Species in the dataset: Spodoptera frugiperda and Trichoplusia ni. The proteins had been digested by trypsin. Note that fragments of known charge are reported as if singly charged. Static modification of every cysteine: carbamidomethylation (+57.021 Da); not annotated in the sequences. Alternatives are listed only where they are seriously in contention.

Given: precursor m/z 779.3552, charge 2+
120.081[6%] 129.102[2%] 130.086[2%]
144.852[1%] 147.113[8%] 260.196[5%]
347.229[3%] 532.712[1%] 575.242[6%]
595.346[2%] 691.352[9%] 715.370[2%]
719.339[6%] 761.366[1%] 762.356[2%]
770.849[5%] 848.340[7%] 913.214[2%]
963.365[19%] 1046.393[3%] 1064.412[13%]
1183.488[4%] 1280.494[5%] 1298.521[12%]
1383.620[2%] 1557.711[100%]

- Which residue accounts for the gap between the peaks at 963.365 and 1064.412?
  Spacing 101.047 -> threonine (T), residue mass 101.048.

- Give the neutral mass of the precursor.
  Subtract 1.00728 from the m/z and multiply the result by 2: 1556.696 Da.

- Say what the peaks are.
  147.113 y1 +K
260.196 y2 +I
347.229 y3 +S
595.346 y5 +TF
575.242 b5
848.340 b8 +SAD
963.365 b9 +D
1064.412 b10 +T
532.712 b10(2+)
1298.521 b12 +FS
129.102 y1-H2O
130.086 y1-NH3
1046.393 b10-H2O
1280.494 b12-H2O
770.849 prec-NH3(2+)
1557.711 prec
120.081 immonium F

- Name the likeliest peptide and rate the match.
    RSSEDSADDTFSIK (near certain, 99%)

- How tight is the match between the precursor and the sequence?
  Taking 779.3550 as the calculated m/z, the error equals +0.3 ppm.

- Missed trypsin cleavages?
  No cut occurred after R1, so the count is 1.